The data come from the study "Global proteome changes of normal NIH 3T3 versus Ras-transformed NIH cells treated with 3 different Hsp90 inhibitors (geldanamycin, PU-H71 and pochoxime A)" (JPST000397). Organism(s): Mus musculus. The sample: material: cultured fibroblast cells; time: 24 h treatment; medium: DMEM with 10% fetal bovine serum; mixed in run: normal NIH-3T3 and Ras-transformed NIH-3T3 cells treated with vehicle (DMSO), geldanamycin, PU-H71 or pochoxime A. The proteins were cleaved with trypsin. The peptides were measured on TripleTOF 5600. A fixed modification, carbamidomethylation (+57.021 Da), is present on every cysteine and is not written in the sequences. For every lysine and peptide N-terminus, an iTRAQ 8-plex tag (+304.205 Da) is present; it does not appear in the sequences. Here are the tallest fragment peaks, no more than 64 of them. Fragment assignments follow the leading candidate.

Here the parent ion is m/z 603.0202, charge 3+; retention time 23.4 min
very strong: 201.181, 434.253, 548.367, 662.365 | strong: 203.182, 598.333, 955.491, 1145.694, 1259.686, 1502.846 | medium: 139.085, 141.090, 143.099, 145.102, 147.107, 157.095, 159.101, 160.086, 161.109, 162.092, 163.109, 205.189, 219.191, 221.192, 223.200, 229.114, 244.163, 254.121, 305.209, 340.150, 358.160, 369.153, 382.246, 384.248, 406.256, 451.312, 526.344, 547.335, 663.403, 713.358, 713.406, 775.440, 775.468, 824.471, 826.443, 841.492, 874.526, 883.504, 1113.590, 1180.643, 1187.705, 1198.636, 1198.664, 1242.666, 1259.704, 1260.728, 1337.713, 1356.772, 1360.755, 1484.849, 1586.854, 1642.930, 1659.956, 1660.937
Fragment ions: 662.365 [b3], 548.367 [y2], 434.253 [b1], 1145.694 [y7], 1259.686 [b8], 775.440 [b4], 451.312 [y1], 547.335 [b2], 305.209 [whole tag], 1242.666 [b8-NH3], 874.526 [b5], 406.256 [a1], 1260.728 [y8], 663.403 [y3], 1356.772 [y9-NH3]
Suggested sequence: EIDLVNRDPK
Assignment confidence: very high
Calculated monoisotopic mass: 1806.0461 Da
Precursor neutral mass: 1806.039 Da